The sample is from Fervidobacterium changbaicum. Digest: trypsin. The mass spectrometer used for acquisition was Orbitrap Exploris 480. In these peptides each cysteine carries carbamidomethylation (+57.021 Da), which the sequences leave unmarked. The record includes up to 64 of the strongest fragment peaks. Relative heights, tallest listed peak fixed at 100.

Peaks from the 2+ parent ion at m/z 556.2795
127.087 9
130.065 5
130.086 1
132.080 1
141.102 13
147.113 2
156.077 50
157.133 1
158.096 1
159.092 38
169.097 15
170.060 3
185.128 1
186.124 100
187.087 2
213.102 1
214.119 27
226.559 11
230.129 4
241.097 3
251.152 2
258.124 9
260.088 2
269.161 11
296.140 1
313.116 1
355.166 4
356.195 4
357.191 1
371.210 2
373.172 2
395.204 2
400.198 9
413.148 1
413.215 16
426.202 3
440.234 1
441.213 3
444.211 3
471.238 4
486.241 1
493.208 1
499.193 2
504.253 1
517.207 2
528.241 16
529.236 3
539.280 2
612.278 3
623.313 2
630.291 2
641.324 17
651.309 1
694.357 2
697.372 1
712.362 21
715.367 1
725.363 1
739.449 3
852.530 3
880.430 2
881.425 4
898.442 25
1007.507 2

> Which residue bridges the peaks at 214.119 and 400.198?
The residue mass of tryptophan (W) is 186.079, which matches the gap of 186.079.

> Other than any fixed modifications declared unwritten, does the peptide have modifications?
No modifications to list.

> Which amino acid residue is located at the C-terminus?
Histidine, symbol H.

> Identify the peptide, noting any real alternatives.
NVWAIDGSLH
How sure: very high
Close rivals: -

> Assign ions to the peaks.
186.12 → a2
156.08 → y1
159.09 → immonium W
214.12 → b2
898.44 → y8
712.36 → y7
641.32 → y6
528.24 → y5
413.22 → y4
269.16 → y2
400.20 → b3
258.12 → int. WA
230.13 → int. WA-CO
471.24 → b4
356.20 → y3
694.36 → y7-H2O
373.17 → int. IDGS
880.43 → y8-H2O
260.09 → int. DGS
623.31 → y6-H2O
371.21 → int. WAI
395.20 → y4-H2O
251.15 → y2-H2O
157.13 → int. AI-CO
185.13 → int. AI
357.19 → int. VWA